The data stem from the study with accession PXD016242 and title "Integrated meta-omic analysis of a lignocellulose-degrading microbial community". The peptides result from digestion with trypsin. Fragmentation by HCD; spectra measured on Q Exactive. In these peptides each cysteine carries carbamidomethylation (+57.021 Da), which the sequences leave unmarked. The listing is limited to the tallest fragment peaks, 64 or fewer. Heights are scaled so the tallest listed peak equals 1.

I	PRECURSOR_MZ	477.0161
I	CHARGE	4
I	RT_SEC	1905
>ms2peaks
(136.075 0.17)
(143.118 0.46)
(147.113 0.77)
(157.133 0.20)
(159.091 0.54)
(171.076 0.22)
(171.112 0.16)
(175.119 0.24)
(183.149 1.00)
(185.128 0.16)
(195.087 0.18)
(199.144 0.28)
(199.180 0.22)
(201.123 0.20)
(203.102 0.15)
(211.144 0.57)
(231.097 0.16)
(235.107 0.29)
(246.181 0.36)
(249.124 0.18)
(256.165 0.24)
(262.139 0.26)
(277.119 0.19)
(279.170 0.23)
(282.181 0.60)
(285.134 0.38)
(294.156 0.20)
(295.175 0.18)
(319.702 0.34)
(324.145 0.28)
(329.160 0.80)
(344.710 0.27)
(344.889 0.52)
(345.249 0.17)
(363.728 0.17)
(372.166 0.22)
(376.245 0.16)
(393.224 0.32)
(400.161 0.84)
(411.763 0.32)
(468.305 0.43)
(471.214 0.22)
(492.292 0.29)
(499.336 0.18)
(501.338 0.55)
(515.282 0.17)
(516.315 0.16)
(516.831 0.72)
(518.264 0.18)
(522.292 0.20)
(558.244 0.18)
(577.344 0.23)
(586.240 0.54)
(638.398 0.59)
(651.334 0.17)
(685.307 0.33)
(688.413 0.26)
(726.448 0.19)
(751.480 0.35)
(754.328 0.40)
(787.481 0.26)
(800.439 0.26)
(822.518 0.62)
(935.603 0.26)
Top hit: N[Deamidated]FHWVSTPLALHGVVVK (0.95)
Modifications: deamidation on N1
Monoisotopic mass: 1904.0309 Da
Error: +2.3 ppm
Intensity explained: 68%
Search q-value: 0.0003
Protein: M18 family aminopeptidase (lap, B5Y7J5)
Species: Coprothermobacter proteolyticus
Order not shown by the fragments: N1-H3, S6-T7, G13-V14
Annotated peaks: y1 147.113 | int(LA-CO) 157.133 | immonium W 159.091 | int(PL-CO) 183.149 | int(LA) 185.128 | int(HG) 195.087 | int(VV) 199.144 | int(PL) 211.144 | a2 235.107 | y2 246.181 | int(GVV) 256.165 | int(PLA) 282.181 | int(FH) 285.134 | int(HGV) 294.156 | y6++ 319.702 | int(HW) 324.145 | y10+++ 344.889 | y3 345.249 | a3 372.166 | y7++ 376.245 | int(HGVV) 393.224 | b3 400.161 | y8++ 411.763 | y9++ 468.305 | int(FHW) 471.214 | y5 501.338 | y10++ 516.831 | a4 558.244 | b4 586.240 | y6 638.398 | b5 685.307 | y7 751.480 | b6-H2O 754.328 | y8 822.518 | y9 935.603